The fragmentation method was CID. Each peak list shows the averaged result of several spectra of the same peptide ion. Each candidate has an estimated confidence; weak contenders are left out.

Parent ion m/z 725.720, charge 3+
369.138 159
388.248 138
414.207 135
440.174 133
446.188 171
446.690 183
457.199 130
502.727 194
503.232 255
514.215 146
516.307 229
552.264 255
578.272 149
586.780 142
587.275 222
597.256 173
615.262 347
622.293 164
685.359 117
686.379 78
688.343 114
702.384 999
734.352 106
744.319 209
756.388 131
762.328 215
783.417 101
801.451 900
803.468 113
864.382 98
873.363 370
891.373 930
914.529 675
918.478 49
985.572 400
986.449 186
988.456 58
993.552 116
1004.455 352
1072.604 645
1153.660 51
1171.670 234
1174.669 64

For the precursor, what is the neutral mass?
Take the m/z, subtract 1.00728, multiply what remains by 3, and you get 2174.138 Da.

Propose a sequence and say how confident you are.
QDAAAGTFELVSALVWQAVAK (very strong)

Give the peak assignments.
369.138 (b_4-NH3) | 388.248 (y_4) | 414.207 (VWQ internal) | 440.174 (b_5-NH3) | 457.199 (b_5) | 514.215 (b_6) | 516.307 (y_5) | 587.275 (a_7) | 597.256 (b_7-H2O) | 615.262 (b_7) | 685.359 (y_6-NH3) | 702.384 (y_6) | 744.319 (b_8-H2O) | 762.328 (b_8) | 801.451 (y_7) | 873.363 (b_9-H2O) | 891.373 (b_9) | 914.529 (y_8) | 985.572 (y_9) | 986.449 (b_10-H2O) | 1004.455 (b_10) | 1072.604 (y_10) | 1153.660 (y_11-H2O) | 1171.670 (y_11)

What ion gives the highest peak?
m/z: 702.384 | Ion: y_6 | Description: the last 6 residues (WQAVAK), charge 1+

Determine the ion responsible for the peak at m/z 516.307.
mz=516.307; ion=y_5; description=the last 5 residues (QAVAK), charge 1+